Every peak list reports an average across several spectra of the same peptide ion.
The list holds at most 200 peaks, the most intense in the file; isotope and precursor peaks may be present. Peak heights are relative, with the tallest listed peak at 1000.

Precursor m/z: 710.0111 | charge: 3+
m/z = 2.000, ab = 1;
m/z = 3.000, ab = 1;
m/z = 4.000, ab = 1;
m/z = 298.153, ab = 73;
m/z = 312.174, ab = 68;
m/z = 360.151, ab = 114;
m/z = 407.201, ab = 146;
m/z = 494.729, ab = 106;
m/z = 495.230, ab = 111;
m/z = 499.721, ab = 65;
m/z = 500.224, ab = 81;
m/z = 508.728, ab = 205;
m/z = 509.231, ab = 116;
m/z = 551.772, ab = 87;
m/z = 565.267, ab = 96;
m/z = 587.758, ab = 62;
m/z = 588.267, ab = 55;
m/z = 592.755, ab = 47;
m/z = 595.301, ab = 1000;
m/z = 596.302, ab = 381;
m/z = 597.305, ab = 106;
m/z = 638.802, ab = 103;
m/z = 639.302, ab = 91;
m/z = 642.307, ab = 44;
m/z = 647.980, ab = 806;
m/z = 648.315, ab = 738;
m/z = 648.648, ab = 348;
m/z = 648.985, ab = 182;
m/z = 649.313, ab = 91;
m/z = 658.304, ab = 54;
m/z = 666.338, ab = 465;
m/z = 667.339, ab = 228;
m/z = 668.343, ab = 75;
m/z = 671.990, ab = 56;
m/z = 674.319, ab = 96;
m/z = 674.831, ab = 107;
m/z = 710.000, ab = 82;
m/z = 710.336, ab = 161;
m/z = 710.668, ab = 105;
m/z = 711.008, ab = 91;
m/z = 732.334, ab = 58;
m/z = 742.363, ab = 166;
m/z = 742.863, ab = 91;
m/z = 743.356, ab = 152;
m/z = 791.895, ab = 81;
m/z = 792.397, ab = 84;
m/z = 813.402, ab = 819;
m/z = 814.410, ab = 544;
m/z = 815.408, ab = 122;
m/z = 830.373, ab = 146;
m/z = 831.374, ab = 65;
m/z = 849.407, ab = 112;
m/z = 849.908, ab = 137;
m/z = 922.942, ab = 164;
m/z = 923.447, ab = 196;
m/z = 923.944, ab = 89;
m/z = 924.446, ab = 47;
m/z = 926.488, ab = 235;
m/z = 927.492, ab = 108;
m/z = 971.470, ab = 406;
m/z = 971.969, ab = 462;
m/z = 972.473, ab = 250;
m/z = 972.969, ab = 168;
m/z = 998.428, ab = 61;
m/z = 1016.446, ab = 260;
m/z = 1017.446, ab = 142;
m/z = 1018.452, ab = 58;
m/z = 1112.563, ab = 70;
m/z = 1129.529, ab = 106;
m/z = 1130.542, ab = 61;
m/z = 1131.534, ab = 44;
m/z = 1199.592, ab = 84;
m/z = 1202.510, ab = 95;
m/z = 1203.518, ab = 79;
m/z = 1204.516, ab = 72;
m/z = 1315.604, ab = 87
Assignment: DAPFDVHFSWIFAPWHR
Confidence: 0.99
Modifications: none; Chemical formula: C105H134N26O23; Calculated mass: 2127.0115 Da; Share of listed intensity explained: 81%; Bonds covered: 12 of 16; Order not shown by the fragments: D1-A2, H7-F8, P14-W15, H16-R17
Fragment matches:
595.301,y4
813.402,y6
647.980,y15 3+
648.315,y15 3+ M+1
814.410,y6 M+1
666.338,y5
971.969,y15 2+ M+1
971.470,y15 2+
596.302,y4 M+1
648.648,y15 3+ M+2
972.473,y15 2+ M+2
926.488,y7
667.339,y5 M+1
923.447,y14 2+ M+1
648.985,y15 3+ M+3
972.969,y15 2+ M+3
742.363,y11 2+
922.942,y14 2+
710.336,precursor 3+ M+1
743.356,y11 2+ M+2
407.201,y6 2+
849.908,y13 2+ M+1
815.408,y6 M+2
360.151,int PFD
849.407,y13 2+
927.492,y7 M+1
597.305,y4 M+2
710.668,precursor 3+ M+2
1202.510,b10
742.863,y11 2+ M+1
711.008,precursor 3+ M+3
923.944,y14 2+ M+2
1315.604,b11
1199.592,y9
792.397,y12 2+ M+1
710.000,precursor 3+
500.224,b9-H2O 2+ M+1
791.895,y12 2+
1203.518,b10 M+1
668.343,y5 M+2
298.153,y4 2+
1204.516,b10 M+2
1112.563,y8
312.174,y2
499.721,b9-H2O 2+
998.428,b9-H2O
658.304,b11 2+
924.446,y14 2+ M+3
592.755,b10-H2O 2+

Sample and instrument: This sample is of Zea mays origin. Peptides were fragmented with CID.